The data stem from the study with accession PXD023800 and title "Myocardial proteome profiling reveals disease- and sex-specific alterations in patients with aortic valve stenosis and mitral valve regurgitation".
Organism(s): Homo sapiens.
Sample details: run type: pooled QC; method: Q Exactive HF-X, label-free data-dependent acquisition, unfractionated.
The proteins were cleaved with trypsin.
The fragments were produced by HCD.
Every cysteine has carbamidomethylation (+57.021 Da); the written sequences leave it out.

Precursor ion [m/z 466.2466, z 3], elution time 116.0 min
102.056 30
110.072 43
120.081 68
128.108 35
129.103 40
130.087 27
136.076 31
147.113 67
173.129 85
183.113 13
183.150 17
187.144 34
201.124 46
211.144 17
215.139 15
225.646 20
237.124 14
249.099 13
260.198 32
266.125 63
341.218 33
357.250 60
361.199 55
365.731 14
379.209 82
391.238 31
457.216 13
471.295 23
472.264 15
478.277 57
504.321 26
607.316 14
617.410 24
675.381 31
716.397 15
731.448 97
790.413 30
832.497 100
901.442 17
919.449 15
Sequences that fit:
#1 HQLVEDGFNPLK | confident, 99%
Mods: none | Theoretical neutral mass: 1395.7147 Da | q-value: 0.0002 | Protein's organism: Homo sapiens | Precursor neutral mass: 1395.718 Da | Order not fixed by the main ion series: H1-Q2, G7-F8
Marked peaks:
102.056 30 Imm-E
110.072 43 Imm-H
120.081 68 Imm-F
128.108 35 unknown
129.103 40 y1-H2O
130.087 27 y1-NH3
136.076 31 unknown
147.113 67 y1
173.129 85 unknown
183.113 13 unknown
183.150 17 int(PL-CO)
187.144 34 unknown
201.124 46 unknown
211.144 17 int(PL)
215.139 15 unknown
225.646 20 unknown
237.124 14 unknown
249.099 13 b2-NH3
260.198 32 y2
266.125 63 b2
341.218 33 int(QLV)
357.250 60 y3
361.199 55 b3-H2O
365.731 14 unknown
379.209 82 b3
391.238 31 unknown
457.216 13 unknown
471.295 23 y4
472.264 15 unknown
478.277 57 b4
504.321 26 unknown
607.316 14 b5
617.410 24 unknown
675.381 31 y6
716.397 15 unknown
731.448 97 unknown
790.413 30 y7
832.497 100 unknown
901.442 17 y8-H2O
919.449 15 y8